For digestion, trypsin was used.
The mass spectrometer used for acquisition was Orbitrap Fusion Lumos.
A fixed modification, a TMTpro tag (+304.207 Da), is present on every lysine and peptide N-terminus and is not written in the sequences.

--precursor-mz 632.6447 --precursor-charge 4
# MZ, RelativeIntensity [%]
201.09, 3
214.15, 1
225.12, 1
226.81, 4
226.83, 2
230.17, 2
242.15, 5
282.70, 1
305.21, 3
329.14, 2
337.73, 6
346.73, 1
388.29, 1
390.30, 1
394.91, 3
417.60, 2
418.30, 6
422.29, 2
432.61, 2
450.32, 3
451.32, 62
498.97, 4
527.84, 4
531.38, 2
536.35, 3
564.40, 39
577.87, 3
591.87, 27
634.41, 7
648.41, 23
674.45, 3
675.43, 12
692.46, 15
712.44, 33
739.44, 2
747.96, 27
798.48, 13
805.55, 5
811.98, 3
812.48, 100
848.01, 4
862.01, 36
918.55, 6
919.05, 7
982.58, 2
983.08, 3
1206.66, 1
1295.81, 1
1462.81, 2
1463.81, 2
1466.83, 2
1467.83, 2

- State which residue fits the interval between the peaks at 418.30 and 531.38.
  The gap equals 113.08 and corresponds to leucine or isoleucine (L/I), which has a residue mass of 113.08.

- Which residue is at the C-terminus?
  K, lysine.

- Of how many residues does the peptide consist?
  17 residues long.

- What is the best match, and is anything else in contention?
  ILGVRPNQIQAEVLQIK [firm]

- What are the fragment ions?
  201.09 -> internal AE, 214.15 -> internal QI-CO, 242.15 -> internal QI, 282.70 -> y2++, 305.21 -> tag ion, 329.14 -> internal QAE, 346.73 -> y3++, 390.30 -> a1, 418.30 -> b1, 422.29 -> b5++, 451.32 -> y1, 527.84 -> b7++, 531.38 -> b2, 564.40 -> y2, 591.87 -> b8++, 648.41 -> b9++, 674.45 -> y3-H2O, 675.43 -> y3-NH3, 692.46 -> y3, 712.44 -> b10++, 739.44 -> b11-NH3++, 747.96 -> b11++, 805.55 -> y4, 812.48 -> b12++, 862.01 -> b13++, 918.55 -> b14++, 919.05 -> b14++ isotope, 982.58 -> b15++, 983.08 -> b15++ isotope, 1295.81 -> b9

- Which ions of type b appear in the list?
  b1, b2, b5, b7, b8, b9, b10, b11, b12, b13, b14 and b15.

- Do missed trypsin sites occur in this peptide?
  Missed sites: 0.

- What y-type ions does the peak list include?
  y1, y2, y3 and y4.